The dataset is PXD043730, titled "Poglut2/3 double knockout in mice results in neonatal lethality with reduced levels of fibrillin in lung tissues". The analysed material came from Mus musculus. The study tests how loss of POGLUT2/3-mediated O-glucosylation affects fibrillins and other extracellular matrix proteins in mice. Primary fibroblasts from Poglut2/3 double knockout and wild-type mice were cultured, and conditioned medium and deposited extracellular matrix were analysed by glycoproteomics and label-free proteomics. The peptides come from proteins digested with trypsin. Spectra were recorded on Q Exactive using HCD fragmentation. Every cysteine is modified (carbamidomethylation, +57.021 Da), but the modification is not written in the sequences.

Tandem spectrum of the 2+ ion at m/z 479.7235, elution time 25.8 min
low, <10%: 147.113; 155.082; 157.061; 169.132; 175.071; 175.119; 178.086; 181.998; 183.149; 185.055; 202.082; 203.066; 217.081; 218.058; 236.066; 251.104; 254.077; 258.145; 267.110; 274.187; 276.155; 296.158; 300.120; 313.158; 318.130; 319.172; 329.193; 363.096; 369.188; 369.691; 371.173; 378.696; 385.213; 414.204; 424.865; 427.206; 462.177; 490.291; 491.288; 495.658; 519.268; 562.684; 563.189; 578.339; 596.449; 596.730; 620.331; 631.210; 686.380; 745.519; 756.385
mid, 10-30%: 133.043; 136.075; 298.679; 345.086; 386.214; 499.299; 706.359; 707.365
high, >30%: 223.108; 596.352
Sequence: DSCPLGPGR
ID confidence: 99%
Mods: only the fixed ones
Chemical formula: C38H63N13O14S
Calculated mass: 957.4338 Da
Share of listed intensity explained: 53%
Cleavages seen: 6 of 8
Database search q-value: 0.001
Species: Mus musculus
Order not fixed by the main ion series: D1-S2, P7-G8
Explained peaks:
y1 175.119
y3 329.193
y4 386.214
y5 499.299
y6 596.352
y6++ 298.679
y7 756.385
y7++ 378.696
b2 203.066
b3 363.096
y4-NH3 369.188
b2-H2O 185.055
b3-H2O 345.086
a2 175.071
internal-GP 155.082
internal-CPL 371.173
imm C(cam) 133.043